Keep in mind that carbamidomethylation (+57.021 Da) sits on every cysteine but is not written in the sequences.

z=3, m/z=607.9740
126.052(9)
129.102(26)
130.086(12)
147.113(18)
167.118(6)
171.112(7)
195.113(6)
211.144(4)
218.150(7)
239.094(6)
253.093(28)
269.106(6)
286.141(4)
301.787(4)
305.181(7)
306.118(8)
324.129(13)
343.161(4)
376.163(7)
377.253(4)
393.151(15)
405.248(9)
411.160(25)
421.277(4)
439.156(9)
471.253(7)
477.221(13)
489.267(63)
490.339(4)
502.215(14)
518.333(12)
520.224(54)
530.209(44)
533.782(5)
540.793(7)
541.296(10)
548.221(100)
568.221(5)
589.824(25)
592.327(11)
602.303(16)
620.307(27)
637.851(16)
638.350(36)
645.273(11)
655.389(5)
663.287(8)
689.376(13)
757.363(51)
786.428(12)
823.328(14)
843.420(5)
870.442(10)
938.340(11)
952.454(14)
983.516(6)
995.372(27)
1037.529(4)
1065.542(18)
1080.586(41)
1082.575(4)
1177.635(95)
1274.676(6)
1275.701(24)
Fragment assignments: 548.221 -> b5, 1177.635 -> y11, 489.267 -> y5, 520.224 -> a5, 757.363 -> y7, 530.209 -> b5-H2O, 1080.586 -> y10, 253.093 -> b2, 620.307 -> y6, 129.102 -> y1-H2O, 411.160 -> b4, 147.113 -> y1, 1065.542 -> b10, 637.851 -> y12^2+, 602.303 -> precursor-NH3^3+, 393.151 -> b4-H2O, 952.454 -> b9, 689.376 -> int(PPLIHM), 324.129 -> b3, 518.333 -> int(PPPLI), 130.086 -> y1-NH3, 592.327 -> int(PLIHM), 645.273 -> b6, 870.442 -> y8, 405.248 -> int(PPPL), 306.118 -> b3-H2O, 305.181 -> y3, 471.253 -> y5-H2O, 218.150 -> y2, 540.793 -> y10^2+, 195.113 -> int(PP), 269.106 -> int(HM), 1274.676 -> y12, 167.118 -> int(PP-CO), 655.389 -> int(PPPLIH), 343.161 -> int(PSSA), 421.277 -> int(PPLI), 211.144 -> int(PL)
Peptide call: HDASHPPPLIHMPSSAK
Confidence: 99%
Calculated mass: 1820.8992 Da
Precursor error: +0.5 ppm
Matched intensity: 75%
Bonds covered: 13 of 16
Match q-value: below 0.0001
Organism: Sordaria macrospora
Stretches of unproven order: H1-D2, P8-L9, P13-S14

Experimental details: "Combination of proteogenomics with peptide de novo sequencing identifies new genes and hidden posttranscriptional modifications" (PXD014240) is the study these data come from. Material from Sordaria macrospora was analysed. Sample conditions: strain: R19027 (wild type); genotype: wild type; genome: PRJNA391581; material: mycelium; time: 7 days; medium: BMM liquid medium; method: trypsin digestion, pH 8. Digestion: trypsin.